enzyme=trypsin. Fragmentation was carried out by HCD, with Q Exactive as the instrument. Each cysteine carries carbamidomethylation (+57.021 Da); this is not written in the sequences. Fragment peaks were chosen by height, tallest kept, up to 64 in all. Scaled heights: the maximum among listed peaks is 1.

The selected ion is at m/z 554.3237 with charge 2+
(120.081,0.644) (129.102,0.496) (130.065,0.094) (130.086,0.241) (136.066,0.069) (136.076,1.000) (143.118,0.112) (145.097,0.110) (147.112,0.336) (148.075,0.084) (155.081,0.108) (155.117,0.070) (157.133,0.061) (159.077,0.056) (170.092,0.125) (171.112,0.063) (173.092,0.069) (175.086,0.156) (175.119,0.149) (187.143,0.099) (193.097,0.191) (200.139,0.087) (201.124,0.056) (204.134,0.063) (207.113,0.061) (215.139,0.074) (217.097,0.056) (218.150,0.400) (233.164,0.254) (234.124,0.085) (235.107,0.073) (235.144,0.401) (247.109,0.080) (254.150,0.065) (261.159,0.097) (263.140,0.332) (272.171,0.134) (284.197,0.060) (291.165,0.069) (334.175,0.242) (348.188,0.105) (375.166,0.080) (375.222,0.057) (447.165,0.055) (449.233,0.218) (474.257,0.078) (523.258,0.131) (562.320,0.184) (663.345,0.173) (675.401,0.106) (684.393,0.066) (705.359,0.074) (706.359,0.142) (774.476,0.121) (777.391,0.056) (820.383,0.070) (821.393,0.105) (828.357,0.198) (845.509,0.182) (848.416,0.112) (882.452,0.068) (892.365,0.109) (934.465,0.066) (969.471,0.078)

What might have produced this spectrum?
VYAVIITGSGK, 99%

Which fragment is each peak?
* 147.112 = y(1)
* 204.134 = y(2)
* 291.165 = y(3)
* 348.188 = y(4)
* 449.233 = y(5)
* 562.320 = y(6)
* 675.401 = y(7)
* 774.476 = y(8)
* 845.509 = y(9)
* 263.140 = b(2)
* 334.175 = b(3)
* 129.102 = y(1)-H2O
* 130.086 = y(1)-NH3
* 235.144 = a(2)
* 284.197 = int. AVI
* 136.076 = imm(Y)

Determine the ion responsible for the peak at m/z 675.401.
m/z 675.401: y(7), the last 7 residues (IITGSGK), charge 1+.

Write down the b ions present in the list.
b2 and b3.